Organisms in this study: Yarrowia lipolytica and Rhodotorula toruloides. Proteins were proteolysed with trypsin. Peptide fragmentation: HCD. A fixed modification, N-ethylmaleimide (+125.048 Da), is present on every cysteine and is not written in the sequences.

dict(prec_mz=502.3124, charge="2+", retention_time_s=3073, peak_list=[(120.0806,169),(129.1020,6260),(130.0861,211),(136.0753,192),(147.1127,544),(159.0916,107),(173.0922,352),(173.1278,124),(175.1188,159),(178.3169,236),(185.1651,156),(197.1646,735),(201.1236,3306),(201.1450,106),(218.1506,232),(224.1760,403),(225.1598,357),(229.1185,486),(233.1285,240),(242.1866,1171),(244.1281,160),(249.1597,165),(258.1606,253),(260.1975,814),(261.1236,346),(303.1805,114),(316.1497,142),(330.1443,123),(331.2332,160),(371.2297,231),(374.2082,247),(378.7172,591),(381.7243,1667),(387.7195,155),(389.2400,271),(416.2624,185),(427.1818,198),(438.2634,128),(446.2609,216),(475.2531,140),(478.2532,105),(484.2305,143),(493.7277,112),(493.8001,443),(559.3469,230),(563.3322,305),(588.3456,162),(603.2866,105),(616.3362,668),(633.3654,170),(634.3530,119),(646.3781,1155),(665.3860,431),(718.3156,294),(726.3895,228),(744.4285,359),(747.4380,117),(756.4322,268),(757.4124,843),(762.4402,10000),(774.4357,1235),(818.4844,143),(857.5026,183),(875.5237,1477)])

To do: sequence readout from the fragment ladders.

Precursor at m/z 502.3124 and 2+, hence neutral mass 1002.610 Da.

From the C-terminus, the y series, with water plus one proton (19.018) as its origin:
y1 147.1127: +128.0949 = K
y2 260.1975: +113.0848 = L/I
y3 389.2400: +129.0425 = E
y5 665.3860: +276.1460 = a gap that may be L/I + Y (this step gives no order)
y6 762.4402: +97.0542 = P
y7 875.5237: +113.0835 = L/I
Last y ion to MH+: 128.09 = K

Beginning at a proton (1.007), read the b ions from the N-terminus:
b2 242.1866: +241.1793 = a gap that may be K + L/I (this step gives no order)
b? 744.4285: +502.2419 = residues left unassigned
From the last b ion to the whole peptide (MH+, less water): 241.18 = a gap that may be K + L/I (this step gives no order)

What the steps support is KLP[276.1460 Da]ELK; they leave the rest open. I and L are not distinguished.

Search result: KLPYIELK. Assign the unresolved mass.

Gap 276.1460 -> YI (276.147)
The whole peptide comes to 1002.611 Da, against 1002.610 measured.

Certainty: 99%
Peak assignments: y1-H2O 129.1020, y1-NH3 130.0861, imm(Y) 136.0753, y1 147.1127, b2-H2O 224.1760, b2-NH3 225.1598, internal PY-CO 233.1285, b2 242.1866, y2 260.1975, internal PY 261.1236, y3-H2O 371.2297, internal LPY 374.2082, y6++ 381.7243, y3 389.2400, y7++ 438.2634, parent-NH3++ 493.8001, internal PYIEL 616.3362, y5 665.3860, b6 744.4285, y6 762.4402, y7 875.5237
Further peaks fit a co-eluting peptide: DIQSLDLAK [z=2] - y2 218.1506, b2 229.1185, y3 331.2332, y4 446.2609, y5 559.3469, y6 646.3781, y7 774.4357